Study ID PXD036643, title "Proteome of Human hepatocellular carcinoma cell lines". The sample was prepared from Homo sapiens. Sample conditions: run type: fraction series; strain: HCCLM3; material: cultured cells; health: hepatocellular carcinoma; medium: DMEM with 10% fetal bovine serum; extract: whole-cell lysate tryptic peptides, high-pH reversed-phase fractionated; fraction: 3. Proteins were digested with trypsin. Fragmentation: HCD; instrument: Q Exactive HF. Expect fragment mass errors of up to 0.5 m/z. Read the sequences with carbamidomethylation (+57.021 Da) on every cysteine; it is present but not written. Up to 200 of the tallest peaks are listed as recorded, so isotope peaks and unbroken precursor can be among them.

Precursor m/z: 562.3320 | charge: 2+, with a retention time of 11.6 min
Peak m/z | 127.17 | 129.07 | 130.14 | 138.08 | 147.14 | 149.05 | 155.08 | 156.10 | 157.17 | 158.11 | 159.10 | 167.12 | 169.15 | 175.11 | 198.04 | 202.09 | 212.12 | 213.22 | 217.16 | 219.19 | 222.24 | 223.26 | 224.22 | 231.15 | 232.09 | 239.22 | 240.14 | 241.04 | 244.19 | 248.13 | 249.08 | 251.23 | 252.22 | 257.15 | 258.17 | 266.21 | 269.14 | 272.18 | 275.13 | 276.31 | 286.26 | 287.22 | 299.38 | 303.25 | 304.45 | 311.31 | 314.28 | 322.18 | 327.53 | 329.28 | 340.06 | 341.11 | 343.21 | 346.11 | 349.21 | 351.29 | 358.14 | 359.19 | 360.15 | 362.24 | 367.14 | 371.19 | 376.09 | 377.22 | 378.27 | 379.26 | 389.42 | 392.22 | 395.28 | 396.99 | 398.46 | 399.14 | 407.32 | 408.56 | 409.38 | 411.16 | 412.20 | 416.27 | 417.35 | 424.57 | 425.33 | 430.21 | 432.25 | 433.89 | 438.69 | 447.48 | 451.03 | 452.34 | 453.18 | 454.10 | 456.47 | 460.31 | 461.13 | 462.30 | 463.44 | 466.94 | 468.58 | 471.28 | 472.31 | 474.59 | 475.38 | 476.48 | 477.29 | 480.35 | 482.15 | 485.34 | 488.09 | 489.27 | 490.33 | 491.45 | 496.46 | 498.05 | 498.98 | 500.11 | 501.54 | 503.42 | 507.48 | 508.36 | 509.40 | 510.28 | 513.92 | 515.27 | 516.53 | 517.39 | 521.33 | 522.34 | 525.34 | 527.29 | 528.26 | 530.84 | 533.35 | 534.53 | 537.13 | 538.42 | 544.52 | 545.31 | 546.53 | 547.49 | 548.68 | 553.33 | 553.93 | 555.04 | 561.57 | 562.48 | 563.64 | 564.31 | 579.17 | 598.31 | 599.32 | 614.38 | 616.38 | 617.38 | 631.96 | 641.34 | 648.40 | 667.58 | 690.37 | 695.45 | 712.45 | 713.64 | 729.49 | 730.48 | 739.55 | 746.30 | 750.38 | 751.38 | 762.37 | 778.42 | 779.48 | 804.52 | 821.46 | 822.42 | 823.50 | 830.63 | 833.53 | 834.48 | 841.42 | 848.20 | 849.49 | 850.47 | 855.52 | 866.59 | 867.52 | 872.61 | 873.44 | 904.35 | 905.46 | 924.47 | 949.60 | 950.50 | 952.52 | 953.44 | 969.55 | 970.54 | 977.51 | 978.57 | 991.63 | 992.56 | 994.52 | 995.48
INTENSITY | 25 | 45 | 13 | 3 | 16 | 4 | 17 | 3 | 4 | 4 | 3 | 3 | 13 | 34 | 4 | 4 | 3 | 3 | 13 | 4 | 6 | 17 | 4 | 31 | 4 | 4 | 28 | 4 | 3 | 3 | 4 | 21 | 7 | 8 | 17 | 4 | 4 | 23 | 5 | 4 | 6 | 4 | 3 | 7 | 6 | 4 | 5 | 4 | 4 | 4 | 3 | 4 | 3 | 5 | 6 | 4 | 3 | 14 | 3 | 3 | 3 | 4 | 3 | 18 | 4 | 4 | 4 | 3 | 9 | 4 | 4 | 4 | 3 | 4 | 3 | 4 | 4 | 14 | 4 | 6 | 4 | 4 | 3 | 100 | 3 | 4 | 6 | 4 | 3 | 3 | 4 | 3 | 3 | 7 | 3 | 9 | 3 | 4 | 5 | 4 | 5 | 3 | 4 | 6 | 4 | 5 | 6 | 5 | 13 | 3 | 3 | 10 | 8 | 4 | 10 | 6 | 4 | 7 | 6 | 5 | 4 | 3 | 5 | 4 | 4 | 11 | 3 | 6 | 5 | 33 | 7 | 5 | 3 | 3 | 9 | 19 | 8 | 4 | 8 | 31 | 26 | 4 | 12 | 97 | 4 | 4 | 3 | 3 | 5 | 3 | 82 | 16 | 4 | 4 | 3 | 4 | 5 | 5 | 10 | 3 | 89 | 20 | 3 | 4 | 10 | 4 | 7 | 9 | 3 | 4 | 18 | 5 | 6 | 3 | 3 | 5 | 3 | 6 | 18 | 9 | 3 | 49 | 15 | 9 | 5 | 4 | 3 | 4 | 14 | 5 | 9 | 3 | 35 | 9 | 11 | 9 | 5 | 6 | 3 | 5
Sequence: EKHLAEIKR, near certain, 99%
Modifications: none
Formula: C49H86N16O14
Backbone bonds with an ion: 8 of 8
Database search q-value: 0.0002
From protein: Tumor protein D52 (TPD52, P55327)
Residues: 101-109
Neutral mass: 1122.649 Da
Assignments:
433.89: y7^2+
729.49: y6
616.38: y5
866.59: y7
175.11: y1
553.33: prec-18^2+
240.14: b2-18
730.48: y6 isotope
545.31: y4
821.46: b7
377.22: b3-18
849.49: y7-17
258.17: b2
617.38: y5 isotope
867.52: y7 isotope
949.60: b8
416.27: y3
490.33: b4-18
712.45: y6-17
498.05: y8^2+
395.28: b3
850.47: y7-17 isotope
508.36: b4
303.25: y2
950.50: b8 isotope
690.37: b6-18
822.42: b7 isotope
417.35: y3 isotope
713.64: y6-17 isotope
491.45: b4-18 isotope